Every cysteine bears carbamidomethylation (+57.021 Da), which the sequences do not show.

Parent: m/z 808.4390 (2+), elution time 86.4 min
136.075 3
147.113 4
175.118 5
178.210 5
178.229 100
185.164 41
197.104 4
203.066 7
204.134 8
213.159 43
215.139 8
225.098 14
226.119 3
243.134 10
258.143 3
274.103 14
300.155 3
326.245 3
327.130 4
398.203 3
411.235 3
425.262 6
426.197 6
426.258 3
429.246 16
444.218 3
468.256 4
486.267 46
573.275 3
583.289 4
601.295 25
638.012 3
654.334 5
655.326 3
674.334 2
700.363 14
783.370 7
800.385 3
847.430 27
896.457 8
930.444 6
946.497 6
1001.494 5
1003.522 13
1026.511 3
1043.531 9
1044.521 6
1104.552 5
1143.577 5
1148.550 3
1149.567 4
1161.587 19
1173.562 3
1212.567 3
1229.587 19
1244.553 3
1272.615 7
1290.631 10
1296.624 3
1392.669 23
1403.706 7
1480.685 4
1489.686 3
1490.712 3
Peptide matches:
- IVIEGTGVFVDGPGAGK (confidence 99%)
Monoisotopic mass: 1614.8617 Da
Precursor error: +1.1 ppm
Fragment matches:
147.11,y1
185.16,a2
204.13,y2
213.16,b2
215.14,IE-28 internal
226.12,PGA internal
243.13,IE internal
258.14,y3-17
300.16,IEG internal
326.25,b3
327.13,DGPG internal
429.25,y5
486.27,y6
583.29,y7-18
601.30,y7
700.36,y8
847.43,y9
946.50,y10
1003.52,y11
1143.58,y13-18
1161.59,y13
1272.62,y14-18
1290.63,y14
1403.71,y15

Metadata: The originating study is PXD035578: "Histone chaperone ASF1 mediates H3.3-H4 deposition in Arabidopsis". The origin of the sample is Arabidopsis thaliana. Recorded for this sample: strain: Col-0; method: IP-MS, 140 min gradient, Orbitrap. Proteolytic enzyme: trypsin. Which fragmentation method? HCD.